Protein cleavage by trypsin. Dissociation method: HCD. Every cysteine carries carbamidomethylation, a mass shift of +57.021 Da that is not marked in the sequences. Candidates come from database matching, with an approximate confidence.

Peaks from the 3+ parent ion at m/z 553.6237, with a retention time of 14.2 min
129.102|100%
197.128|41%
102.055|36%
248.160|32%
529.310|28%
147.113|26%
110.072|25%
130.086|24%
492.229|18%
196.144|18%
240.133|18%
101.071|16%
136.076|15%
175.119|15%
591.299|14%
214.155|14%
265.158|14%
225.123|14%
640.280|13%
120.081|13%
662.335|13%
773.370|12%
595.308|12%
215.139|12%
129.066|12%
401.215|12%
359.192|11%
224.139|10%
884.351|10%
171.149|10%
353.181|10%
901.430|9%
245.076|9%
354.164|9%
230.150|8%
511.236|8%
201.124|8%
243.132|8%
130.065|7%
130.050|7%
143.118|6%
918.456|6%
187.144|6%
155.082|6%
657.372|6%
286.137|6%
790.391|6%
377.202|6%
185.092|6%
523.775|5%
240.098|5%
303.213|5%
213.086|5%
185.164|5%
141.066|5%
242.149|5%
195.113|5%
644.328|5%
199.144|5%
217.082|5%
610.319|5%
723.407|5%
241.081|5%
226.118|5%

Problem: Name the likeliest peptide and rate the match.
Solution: QLELEKQQAVDETK
Confidence in the match: 99%

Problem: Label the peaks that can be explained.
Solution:
| m/z | ion |
|---|---|
| 101.071 | a1 |
| 102.055 | imm(E) |
| 129.102 | y1-H2O |
| 130.086 | y1-NH3 |
| 147.113 | y1 |
| 214.155 | a2 |
| 224.139 | b2-H2O |
| 225.123 | b2-NH3 |
| 230.150 | y2-H2O |
| 242.149 | b2 |
| 248.160 | y2 |
| 286.137 | int(AVD) |
| 353.181 | b3-H2O |
| 354.164 | b3-NH3 |
| 359.192 | y3-H2O |
| 377.202 | y3 |
| 492.229 | y4 |
| 523.775 | y9++ |
| 591.299 | y5 |
| 595.308 | b5-H2O |
| 644.328 | y6-H2O |
| 662.335 | y6 |
| 723.407 | b6-H2O |
| 773.370 | y7-NH3 |
| 790.391 | y7 |
| 901.430 | y8-NH3 |
| 918.456 | y8 |

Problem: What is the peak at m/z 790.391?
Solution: The signal at m/z 790.391 is annotated y7: the last 7 residues (QAVDETK), charge 1+.